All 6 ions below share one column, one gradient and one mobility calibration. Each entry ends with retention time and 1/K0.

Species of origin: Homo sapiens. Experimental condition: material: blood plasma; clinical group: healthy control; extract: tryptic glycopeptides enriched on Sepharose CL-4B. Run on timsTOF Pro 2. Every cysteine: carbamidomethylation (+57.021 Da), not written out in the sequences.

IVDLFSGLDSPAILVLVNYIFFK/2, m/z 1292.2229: 28.3 min, 1/K0 1.331
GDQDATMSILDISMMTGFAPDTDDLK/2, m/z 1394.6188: 23.0 min, 1/K0 1.367
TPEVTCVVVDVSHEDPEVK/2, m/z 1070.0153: 15.1 min, 1/K0 1.206
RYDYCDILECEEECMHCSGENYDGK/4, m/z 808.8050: 15.1 min, 1/K0 0.977
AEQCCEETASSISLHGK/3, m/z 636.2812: 9.1 min, 1/K0 0.937
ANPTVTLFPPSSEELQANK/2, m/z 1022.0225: 16.2 min, 1/K0 1.139